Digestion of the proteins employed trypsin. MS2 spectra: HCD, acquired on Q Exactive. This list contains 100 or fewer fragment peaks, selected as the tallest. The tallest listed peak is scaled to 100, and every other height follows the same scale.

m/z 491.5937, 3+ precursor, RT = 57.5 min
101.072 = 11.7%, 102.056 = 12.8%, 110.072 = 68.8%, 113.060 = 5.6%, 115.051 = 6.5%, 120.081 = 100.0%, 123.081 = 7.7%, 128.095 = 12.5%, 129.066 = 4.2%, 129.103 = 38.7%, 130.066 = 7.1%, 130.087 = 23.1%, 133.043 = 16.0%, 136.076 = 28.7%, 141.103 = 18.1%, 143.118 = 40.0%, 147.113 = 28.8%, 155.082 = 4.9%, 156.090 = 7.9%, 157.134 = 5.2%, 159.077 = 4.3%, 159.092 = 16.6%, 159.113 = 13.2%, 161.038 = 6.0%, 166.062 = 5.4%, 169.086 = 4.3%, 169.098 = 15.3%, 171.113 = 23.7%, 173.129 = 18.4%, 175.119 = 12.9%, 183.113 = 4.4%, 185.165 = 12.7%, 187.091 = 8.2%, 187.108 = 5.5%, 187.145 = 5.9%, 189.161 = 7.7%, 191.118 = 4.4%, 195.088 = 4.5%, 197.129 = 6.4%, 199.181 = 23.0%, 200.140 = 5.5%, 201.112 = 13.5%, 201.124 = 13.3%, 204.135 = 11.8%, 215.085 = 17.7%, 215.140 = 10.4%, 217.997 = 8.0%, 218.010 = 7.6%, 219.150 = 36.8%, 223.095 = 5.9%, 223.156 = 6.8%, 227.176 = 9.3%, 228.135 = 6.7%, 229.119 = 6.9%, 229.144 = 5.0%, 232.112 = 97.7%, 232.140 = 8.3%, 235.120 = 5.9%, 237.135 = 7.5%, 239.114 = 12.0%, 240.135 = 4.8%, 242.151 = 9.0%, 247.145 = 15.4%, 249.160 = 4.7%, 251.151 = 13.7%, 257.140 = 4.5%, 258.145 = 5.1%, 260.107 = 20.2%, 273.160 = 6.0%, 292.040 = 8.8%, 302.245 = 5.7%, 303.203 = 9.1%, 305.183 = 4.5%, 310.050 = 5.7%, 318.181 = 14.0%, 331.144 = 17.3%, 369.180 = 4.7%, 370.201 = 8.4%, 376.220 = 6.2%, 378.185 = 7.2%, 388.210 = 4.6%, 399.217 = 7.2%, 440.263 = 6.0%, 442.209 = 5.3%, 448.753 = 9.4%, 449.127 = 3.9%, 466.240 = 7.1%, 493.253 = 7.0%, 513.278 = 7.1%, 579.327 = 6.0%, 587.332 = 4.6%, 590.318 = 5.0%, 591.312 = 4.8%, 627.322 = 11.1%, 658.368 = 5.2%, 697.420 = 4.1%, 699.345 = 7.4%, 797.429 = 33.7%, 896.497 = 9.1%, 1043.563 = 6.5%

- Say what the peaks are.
  y1: 147.113
y3: 305.183
y4: 376.220
y5: 513.278
y5²⁺: 257.140
y6: 627.322
y8: 797.429
y8²⁺: 399.217
y9: 896.497
y9²⁺: 448.753
y10: 1043.563
b2: 260.107
b3: 331.144
y1-H2O: 129.103
y1-NH3: 130.087
y2-H2O: 200.140
y2-NH3: 201.124
a1: 133.043
a2: 232.112
internal AVF: 318.181
imm H: 110.072
imm F: 120.081

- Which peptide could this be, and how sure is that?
  * C(cam)VAVFVGINHASAK: 0.99

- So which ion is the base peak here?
  At m/z 120.081 the ion is imm F, which denotes the immonium ion of phenylalanine.